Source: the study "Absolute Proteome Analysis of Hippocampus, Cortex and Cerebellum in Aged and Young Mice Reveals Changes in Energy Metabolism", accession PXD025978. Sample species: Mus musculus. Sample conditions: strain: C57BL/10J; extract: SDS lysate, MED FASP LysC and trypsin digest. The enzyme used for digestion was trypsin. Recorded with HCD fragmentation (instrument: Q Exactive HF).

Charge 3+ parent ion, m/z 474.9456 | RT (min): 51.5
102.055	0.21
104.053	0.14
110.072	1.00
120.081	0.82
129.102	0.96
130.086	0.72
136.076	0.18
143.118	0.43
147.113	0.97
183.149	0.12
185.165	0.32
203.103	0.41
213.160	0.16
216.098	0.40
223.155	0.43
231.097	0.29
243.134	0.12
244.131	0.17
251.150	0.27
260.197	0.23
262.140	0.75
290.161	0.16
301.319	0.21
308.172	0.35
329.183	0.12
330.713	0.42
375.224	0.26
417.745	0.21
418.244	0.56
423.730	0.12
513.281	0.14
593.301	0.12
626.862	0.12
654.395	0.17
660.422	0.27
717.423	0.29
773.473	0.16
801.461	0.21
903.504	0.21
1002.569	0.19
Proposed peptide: AVHIVNEPRIFK
ID confidence: confident
Modifications: none
Chemical formula: C66H107N19O16
Calculated monoisotopic mass: 1421.8143 Da
From protein: Alpha-tocopherol transfer protein-like (Ttpal, Q9D3D0)
Taxon: Mus musculus
Annotated peaks: y1 at 147.113, y5 at 660.422, y5++ at 330.713, y7 at 903.504, y8 at 1002.569, y10++ at 626.862, y10+++ at 418.244, b3 at 308.172, y1-H2O at 129.102, y1-NH3 at 130.086, b3-H2O at 290.161, a2 at 143.118, internal IV-CO at 185.165, internal IV at 213.160, internal HI-CO at 223.155, internal HI at 251.150, Imm-E at 102.055, Imm-H at 110.072, Imm-F at 120.081